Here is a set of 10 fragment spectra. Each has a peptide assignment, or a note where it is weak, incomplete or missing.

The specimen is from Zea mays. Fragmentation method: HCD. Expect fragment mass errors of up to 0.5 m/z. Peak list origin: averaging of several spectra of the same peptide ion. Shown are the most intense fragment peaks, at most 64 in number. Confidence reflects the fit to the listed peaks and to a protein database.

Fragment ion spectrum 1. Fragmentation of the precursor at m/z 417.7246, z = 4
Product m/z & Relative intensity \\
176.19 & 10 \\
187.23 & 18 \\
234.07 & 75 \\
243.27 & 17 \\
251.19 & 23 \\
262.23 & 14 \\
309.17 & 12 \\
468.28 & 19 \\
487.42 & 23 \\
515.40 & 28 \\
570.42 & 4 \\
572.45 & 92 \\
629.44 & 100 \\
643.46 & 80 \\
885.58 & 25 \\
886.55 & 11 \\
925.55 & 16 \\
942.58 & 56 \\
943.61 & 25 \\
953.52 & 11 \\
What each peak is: {"y4": 572.45, "y5": 643.46, "y7": 885.58, "y8": 942.58, "b5": 629.44, "y8-NH3": 925.55, "y7 isotope": 886.55, "y8 isotope": 943.61}
Top candidate: RFPLDPGNQAFLHR
ID confidence: high, 90%
Alternative assignments: none close
Formula: C76H114N24O19
Calculated mass: 1666.8692 Da

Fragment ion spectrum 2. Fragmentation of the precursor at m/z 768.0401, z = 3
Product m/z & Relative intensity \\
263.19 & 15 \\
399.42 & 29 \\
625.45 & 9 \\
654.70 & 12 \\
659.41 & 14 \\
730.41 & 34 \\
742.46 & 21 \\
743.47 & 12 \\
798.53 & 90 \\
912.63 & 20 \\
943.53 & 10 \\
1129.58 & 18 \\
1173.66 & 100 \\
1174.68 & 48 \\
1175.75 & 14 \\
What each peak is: {"y3": 399.42, "y6": 730.41, "y10": 1129.58, "b7": 798.53, "b10": 1173.66, "b17-H2O^2": 943.53, "b10 isotope": 1174.68}
Top candidate: RNPTTVELFDIAQSN(deam)SEHSR
ID confidence: moderate, 70%
Alternative assignments: RNPTTVELFDIAQ(deam)SNSEHSR (very low, 15%)

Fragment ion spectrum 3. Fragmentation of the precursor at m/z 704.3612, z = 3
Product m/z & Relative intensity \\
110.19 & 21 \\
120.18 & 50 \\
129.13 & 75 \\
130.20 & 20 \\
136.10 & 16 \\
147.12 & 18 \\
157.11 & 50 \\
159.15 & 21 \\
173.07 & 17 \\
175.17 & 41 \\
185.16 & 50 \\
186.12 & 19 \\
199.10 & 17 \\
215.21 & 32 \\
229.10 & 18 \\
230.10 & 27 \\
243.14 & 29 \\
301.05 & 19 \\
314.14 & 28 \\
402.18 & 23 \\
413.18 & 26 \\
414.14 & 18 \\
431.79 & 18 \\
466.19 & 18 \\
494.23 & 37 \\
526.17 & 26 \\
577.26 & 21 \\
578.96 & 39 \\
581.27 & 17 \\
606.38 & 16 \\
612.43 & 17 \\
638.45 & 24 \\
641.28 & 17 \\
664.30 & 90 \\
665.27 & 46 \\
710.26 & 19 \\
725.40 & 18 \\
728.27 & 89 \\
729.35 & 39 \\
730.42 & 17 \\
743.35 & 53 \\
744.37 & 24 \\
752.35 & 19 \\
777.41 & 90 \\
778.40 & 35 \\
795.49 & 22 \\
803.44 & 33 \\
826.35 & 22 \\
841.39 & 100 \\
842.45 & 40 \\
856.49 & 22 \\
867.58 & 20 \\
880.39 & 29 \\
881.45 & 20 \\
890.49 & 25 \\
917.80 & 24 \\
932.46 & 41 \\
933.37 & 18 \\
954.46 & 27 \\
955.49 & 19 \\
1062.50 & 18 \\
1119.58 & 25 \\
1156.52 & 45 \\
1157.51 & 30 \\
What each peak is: {"y1": 175.17, "y4": 494.23, "y5": 641.28, "y6": 728.27, "y7": 841.39, "y8": 954.46, "b7": 743.35, "b8": 856.49, "y1-H2O": 157.11, "y2-NH3": 229.10, "y6-H2O": 710.26, "b3-NH3": 314.14, "b7-H2O": 725.40, "Imm-F": 120.18, "y6 isotope": 729.35, "b7 isotope": 744.37, "y8 isotope": 955.49}
Top candidate: TTKPSLDLAN(deam)DILSM(ox)FTAR
ID confidence: very high, 99%
Alternative assignments: none close
Formula: C91H151N23O32S
Calculated mass: 2110.0616 Da

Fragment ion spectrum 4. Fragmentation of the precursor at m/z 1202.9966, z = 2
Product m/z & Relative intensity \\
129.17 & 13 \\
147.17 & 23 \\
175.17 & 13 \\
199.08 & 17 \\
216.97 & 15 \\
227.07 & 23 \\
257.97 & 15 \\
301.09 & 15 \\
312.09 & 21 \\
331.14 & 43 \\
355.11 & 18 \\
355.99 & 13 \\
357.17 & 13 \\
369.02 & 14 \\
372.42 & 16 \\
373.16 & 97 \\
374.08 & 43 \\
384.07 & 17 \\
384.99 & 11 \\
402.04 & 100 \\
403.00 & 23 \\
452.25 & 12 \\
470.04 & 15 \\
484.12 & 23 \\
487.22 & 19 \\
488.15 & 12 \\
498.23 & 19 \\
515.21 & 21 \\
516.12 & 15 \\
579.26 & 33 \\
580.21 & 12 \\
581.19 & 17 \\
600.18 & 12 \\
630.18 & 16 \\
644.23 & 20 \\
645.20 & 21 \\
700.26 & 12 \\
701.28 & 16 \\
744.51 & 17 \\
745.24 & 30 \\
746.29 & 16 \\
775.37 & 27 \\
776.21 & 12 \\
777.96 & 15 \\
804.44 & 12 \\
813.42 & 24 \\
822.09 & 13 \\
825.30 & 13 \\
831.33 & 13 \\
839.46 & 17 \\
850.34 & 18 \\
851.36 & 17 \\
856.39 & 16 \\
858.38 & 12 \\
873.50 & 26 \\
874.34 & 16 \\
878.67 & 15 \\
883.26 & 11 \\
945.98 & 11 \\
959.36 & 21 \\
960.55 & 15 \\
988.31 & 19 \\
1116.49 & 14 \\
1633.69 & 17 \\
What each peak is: {"y1": 147.17, "y3": 373.16, "y5": 630.18, "y6": 745.24, "y9": 1116.49, "y14": 1633.69, "y16^2": 945.98, "b2": 216.97, "b3": 331.14, "b4": 402.04, "b5": 515.21, "b6": 644.23, "y1-H2O": 129.17, "y3-H2O": 355.11, "y4-H2O": 484.12, "b2-H2O": 199.08, "b4-H2O": 384.07, "b5-NH3": 498.23, "a5": 487.22, "b8-NH3 or y7-NH3": 856.39, "y7 or b8": 873.50, "y8 or b9": 988.31, "b4 isotope": 403.00, "y6 isotope": 746.29}
Top candidate: TDNAIEQTDDGQ(deam)QDQDQEPEK
ID confidence: moderate, 80%
Alternative assignments: TDNAIEQ(deam)TDDGQQDQDQEPEK (very low, 10%); TDNAIEQTDDGQQ(deam)DQDQEPEK (very low, 5%)

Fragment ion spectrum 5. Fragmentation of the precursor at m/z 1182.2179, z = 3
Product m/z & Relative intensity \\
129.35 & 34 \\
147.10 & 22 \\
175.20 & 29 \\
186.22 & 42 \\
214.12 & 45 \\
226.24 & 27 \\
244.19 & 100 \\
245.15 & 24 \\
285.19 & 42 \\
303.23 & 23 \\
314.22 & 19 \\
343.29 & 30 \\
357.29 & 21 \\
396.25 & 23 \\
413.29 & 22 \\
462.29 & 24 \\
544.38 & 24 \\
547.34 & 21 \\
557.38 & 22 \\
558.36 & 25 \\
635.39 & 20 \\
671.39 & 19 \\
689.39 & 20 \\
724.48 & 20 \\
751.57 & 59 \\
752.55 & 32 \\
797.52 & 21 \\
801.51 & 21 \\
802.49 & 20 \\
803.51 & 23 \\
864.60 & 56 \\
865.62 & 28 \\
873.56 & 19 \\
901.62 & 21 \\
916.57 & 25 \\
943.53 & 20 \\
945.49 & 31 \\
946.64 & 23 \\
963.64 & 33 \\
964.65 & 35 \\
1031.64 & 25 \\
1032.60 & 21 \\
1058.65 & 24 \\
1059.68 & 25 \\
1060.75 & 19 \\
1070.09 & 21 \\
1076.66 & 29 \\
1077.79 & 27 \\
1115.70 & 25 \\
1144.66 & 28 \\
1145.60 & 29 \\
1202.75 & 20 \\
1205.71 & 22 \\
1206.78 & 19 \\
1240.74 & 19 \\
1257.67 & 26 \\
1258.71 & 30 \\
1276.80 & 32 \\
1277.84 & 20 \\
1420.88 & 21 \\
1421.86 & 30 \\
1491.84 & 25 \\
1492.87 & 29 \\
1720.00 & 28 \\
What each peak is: {"y1": 147.10, "y2": 303.23, "y4": 547.34, "y6": 751.57, "y7": 864.60, "y8": 963.64, "y9": 1076.66, "y10": 1205.71, "y11": 1276.80, "b5": 635.39, "b8": 945.49, "b9": 1058.65, "b10": 1115.70, "b10^2": 558.36, "b11": 1202.75, "y9-NH3": 1059.68, "b16-H2O^2": 873.56, "a2": 175.20, "a7": 803.51, "y6 isotope": 752.55, "y7 isotope": 865.62, "y9-NH3 isotope": 1060.75, "y10 isotope": 1206.78, "y11 isotope": 1277.84}
Top candidate: SDFREPVNIGSDEMVSMNEMAEIVLGFEDRK
ID confidence: high, 90%
Alternative assignments: none close
Formula: C150H238N40O53S3
Calculated mass: 3543.6320 Da

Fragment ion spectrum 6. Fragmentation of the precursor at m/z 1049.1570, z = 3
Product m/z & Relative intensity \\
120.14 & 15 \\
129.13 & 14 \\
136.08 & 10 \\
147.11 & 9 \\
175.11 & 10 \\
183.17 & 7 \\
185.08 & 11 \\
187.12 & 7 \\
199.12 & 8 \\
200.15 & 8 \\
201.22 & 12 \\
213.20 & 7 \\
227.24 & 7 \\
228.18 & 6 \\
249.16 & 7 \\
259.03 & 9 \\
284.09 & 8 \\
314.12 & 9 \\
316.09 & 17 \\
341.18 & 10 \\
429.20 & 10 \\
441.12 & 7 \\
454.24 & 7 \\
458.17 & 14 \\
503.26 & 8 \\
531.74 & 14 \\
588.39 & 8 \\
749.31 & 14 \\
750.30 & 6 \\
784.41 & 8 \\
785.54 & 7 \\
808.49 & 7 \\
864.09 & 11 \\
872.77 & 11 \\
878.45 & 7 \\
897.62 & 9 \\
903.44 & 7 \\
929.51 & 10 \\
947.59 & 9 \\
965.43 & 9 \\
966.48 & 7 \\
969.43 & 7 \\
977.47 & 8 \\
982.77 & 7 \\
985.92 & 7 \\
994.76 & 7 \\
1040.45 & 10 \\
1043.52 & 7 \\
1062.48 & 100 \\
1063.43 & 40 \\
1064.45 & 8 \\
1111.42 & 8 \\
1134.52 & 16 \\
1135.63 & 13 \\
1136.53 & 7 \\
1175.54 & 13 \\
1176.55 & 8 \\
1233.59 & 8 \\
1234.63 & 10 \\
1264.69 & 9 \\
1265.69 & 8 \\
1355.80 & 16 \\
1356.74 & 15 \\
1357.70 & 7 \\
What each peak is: {"y1": 175.11, "y4": 458.17, "y7": 749.31, "y8": 878.45, "y9": 965.43, "y10": 1062.48, "y10^2": 531.74, "y11": 1175.54, "b3": 259.03, "b5": 503.26, "b18^2": 929.51, "b19^2": 985.92, "b22^2": 1134.52, "y4-NH3": 441.12, "b2-NH3": 185.08, "b17^2 or y16^2": 872.77, "y19-NH3^2 or y19-H2O^2": 1040.45, "Imm-F": 120.14, "y7 isotope": 750.30, "y9 isotope": 966.48, "y10 isotope": 1063.43}
Top candidate: SNGMLMAASDASHENVELLIPSEGSFPGER
ID confidence: high, 90%
Alternative assignments: none close
Formula: C132H209N37O48S2
Calculated mass: 3144.4492 Da

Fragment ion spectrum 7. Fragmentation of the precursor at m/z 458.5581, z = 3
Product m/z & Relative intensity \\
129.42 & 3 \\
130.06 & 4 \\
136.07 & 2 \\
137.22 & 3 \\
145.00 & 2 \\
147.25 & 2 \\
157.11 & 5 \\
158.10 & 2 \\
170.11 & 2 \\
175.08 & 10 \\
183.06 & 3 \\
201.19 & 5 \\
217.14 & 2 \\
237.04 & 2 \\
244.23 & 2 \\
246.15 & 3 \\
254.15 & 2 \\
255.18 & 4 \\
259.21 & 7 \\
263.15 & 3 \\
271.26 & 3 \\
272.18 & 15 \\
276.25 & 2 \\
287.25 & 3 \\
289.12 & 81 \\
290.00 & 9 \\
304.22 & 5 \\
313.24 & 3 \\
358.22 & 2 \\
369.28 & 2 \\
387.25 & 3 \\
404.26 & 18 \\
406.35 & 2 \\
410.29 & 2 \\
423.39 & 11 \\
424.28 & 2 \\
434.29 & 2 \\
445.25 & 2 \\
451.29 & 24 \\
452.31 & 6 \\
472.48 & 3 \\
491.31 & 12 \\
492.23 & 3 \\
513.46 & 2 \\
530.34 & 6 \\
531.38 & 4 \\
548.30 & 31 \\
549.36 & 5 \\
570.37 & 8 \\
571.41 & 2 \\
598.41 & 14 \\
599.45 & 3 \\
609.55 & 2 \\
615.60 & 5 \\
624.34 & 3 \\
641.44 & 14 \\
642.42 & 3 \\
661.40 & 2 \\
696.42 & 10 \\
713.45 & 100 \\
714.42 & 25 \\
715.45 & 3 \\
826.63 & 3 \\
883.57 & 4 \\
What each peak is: {"y1": 175.08, "y2": 289.12, "y3": 404.26, "y4": 491.31, "y5": 548.30, "y6": 661.40, "b2": 304.22, "b3": 451.29, "b4": 598.41, "b5": 713.45, "b7": 883.57, "y2-NH3": 272.18, "y3-NH3": 387.25, "b2-NH3": 287.25, "b3-NH3": 434.29, "a2": 276.25, "a3": 423.39, "a4": 570.37, "b3 isotope": 452.31, "y4 isotope": 492.23, "y5 isotope": 549.36, "b4 isotope": 599.45, "b5 isotope": 714.42}
Top candidate: RFFFDLGSN(deam)NR
ID confidence: high, 95%
Alternative assignments: none close
Formula: C62H88N18O18
Calculated mass: 1372.6524 Da

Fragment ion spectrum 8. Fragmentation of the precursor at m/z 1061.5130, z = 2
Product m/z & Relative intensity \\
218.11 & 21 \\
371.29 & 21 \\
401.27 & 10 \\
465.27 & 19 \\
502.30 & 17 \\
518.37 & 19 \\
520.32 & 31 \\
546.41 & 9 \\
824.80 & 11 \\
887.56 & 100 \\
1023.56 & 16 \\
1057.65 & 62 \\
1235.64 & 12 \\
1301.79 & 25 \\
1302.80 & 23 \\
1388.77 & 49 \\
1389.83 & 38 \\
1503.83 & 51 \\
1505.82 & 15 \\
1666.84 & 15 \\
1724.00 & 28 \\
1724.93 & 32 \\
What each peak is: {"y2": 218.11, "y9": 887.56, "y11": 1057.65, "y13": 1301.79, "y14": 1388.77, "y15": 1503.83, "y16": 1666.84, "y17": 1724.00, "b12": 1235.64, "y11-H2O^2": 520.32, "a4 or y4-NH3": 371.29, "y13 isotope": 1302.80, "y14 isotope": 1389.83, "y17 isotope": 1724.93}
Top candidate: VAVEGYDSDEGIVAAEEVAAK
ID confidence: high, 90%
Alternative assignments: none close
Formula: C91H144N22O36
Calculated mass: 2121.0114 Da

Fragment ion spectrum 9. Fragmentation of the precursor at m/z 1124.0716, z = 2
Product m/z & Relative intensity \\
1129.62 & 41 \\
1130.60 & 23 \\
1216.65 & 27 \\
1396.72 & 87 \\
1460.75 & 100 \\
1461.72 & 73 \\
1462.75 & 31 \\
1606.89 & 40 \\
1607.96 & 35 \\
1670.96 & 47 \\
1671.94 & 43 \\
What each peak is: {"y11": 1129.62, "y12": 1216.65, "y14": 1460.75, "y16": 1670.96, "y11 isotope": 1130.60, "y14 isotope": 1461.72, "y16 isotope": 1671.94}
Top candidate: SIM(ox)ASAPIPM(ox)SPLESLASSAVR
ID confidence: low, 60%
Alternative assignments: none close

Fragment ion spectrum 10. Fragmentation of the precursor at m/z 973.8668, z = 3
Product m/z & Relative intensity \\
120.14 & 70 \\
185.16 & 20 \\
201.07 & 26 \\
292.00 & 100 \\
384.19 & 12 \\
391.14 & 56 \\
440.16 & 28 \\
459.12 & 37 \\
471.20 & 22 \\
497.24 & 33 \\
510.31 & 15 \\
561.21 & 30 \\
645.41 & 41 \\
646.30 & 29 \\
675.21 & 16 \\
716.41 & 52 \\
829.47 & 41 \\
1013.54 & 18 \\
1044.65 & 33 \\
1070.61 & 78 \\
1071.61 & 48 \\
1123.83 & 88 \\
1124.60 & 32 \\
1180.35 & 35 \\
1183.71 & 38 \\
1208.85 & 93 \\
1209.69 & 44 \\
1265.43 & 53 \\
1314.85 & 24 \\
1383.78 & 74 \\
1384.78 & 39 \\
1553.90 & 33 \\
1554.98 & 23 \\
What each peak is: {"y6": 645.41, "y7": 716.41, "y8": 829.47, "y10": 1013.54, "y11": 1070.61, "y12": 1183.71, "y14": 1383.78, "y16": 1553.90, "y22^2": 1044.65, "y24^2": 1123.83, "y25^2": 1180.35, "y26^2": 1208.85, "y27^2": 1265.43, "y28^2": 1314.85, "b3": 292.00, "b4": 391.14, "b6": 561.21, "b15-H2O^2 or b15-NH3^2": 675.21, "Imm-F": 120.14, "y11 isotope": 1071.61, "y14 isotope": 1384.78, "y16 isotope": 1554.98}
Top candidate: SGM(ox)VLGLGTGSTAAFAVAEIGALLAAGKLEK
ID confidence: high, 90%
Alternative assignments: none close
Formula: C129H219N33O41S
Calculated mass: 2918.5787 Da